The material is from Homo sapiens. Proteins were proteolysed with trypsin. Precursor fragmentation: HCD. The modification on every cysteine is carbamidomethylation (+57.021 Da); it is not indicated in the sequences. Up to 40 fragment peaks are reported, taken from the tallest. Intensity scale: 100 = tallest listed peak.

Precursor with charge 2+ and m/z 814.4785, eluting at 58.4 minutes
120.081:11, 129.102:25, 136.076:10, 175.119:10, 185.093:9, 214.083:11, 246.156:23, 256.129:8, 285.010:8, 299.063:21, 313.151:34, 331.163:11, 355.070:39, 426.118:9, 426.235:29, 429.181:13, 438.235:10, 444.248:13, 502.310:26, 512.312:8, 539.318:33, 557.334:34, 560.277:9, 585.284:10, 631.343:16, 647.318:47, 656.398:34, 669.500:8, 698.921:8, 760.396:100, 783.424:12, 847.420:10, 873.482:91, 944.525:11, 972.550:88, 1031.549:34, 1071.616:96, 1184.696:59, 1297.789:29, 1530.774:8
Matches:
* SGSVLLVVLEEAQRK - 99%
Modified residues: none; Chemical formula: C71H126N20O23; Calculated mass: 1626.9305 Da; Precursor error: +7.4 ppm; Intensity explained: 68%; Protein's organism: Homo sapiens; Measured neutral mass: 1626.942 Da
Fragment assignments: 129.102 y1-H2O | 214.083 b3-H2O | 313.151 b4-H2O | 331.163 b4 | 426.235 b5-H2O | 444.248 b5 | 502.310 y4 | 539.318 b6-H2O | 557.334 b6 | 656.398 b7 | 698.921 y12^2 | 760.396 y6 | 873.482 y7 | 972.550 y8 | 1071.616 y9 | 1184.696 y10 | 1297.789 y11